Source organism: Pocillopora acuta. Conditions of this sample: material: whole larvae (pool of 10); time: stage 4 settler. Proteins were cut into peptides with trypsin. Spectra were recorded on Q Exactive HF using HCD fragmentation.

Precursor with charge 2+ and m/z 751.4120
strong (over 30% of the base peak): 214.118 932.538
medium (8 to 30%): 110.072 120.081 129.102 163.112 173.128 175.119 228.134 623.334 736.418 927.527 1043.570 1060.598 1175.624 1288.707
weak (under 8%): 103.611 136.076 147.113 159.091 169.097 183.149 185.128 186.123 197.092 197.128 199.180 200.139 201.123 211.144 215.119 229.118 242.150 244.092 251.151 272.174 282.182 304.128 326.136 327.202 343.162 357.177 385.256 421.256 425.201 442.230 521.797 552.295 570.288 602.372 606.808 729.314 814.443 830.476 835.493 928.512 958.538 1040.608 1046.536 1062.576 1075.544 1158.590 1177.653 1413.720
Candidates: {"VNLDQPVLAMFVR": "99%"}
Mods: none | Elemental formula: C68H112N18O18S | Precursor mass error: -1.9 ppm | Matched intensity: 66%
Ions assigned:
- y8, 932.538
- b2, 214.118
- y10, 1175.624
- y9, 1060.598
- immonium F, 120.081
- y6, 736.418
- y5, 623.334
- int NL, 228.134
- y1, 175.119
- y11, 1288.707
- y9-NH3, 1043.570
- int NL-CO, 200.139
- b4, 442.230
- y4, 552.295
- y7, 835.493
- b2-NH3, 197.092
- b3, 327.202
- int LDQ, 357.177
- int DQ, 244.092
- int LD-CO, 201.123
- int NLD, 343.162
- b4-NH3, 425.201
- y3, 421.256
- b5, 570.288
- int LD, 229.118
- int PV, 197.128
- int LA, 185.128
- b2 iso1, 215.119
- a2, 186.123
- y10-NH3, 1158.590
Looks chimeric with: KSDEAVNLAFHILNTVDIPR (3+, m/z 751.41): y2 272.174, y3 385.256, y7 814.443, y8 927.527, y9 1040.608, b10 1075.544